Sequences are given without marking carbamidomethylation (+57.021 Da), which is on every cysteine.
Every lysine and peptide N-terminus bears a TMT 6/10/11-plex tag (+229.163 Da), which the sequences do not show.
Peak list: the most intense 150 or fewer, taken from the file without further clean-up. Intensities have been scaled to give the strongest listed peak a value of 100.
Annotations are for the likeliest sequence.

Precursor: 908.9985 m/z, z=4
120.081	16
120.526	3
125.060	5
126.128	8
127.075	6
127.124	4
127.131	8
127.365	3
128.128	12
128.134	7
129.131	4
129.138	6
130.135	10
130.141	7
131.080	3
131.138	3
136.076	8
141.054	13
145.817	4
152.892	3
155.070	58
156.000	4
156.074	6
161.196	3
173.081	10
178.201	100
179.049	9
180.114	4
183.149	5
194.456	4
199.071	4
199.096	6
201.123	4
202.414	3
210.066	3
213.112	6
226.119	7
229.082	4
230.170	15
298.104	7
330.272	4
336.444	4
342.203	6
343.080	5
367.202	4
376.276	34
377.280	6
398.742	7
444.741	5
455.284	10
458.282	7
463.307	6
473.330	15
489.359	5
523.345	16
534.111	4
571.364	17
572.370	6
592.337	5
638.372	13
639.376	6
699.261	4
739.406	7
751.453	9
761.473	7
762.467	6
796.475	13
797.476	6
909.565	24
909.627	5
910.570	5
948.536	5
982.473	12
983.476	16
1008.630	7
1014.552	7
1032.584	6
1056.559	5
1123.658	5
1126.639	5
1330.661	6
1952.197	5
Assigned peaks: 376.28 y_1 | 523.35 y_2 | 638.37 y_3 | 751.45 y_4 | 1126.64 y_7 | 458.28 b_2 | 571.36 b_3 | 796.48 b_5 | 1008.63 b_7 | 1123.66 b_8 | 342.20 int ILD | 120.08 imm. F | 230.17 whole tag | 126.13 reporter | 127.12 reporter | 127.13 reporter | 128.13 reporter | 128.13 reporter | 129.13 reporter | 129.14 reporter | 130.14 reporter | 130.14 reporter | 131.14 reporter | 377.28 y_1 M+1 | 572.37 b_3 M+1 | 639.38 y_3 M+1 | 797.48 b_5 M+1
Sequence: EVLPQLVDAVTSAQTPDSLEAILDFLDFK - strong
Chemical formula: C160[13C]8H268N34[15N]2O52
Calculated mass: 3631.9642 Da
Error: +0.2 ppm
Share of listed intensity explained: 34%
Cleavages seen: 10 of 28
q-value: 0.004
From protein: Microsomal triglyceride transfer protein large subunit (Mttp, O08601)
Protein's organism: Mus musculus
Neutral mass: 3631.965 Da

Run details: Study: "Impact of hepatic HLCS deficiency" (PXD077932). Sample species: Mus musculus. Sample details: run type: fraction series; material: liver; genotype: Hlcs floxed; time: 24 h fasted; tmt mix: eGFP-injected control and iCre-injected Hlcs liver knockout; fraction: 12. Proteins were proteolysed with trypsin. Which instrument and fragmentation? Orbitrap Fusion Lumos and HCD.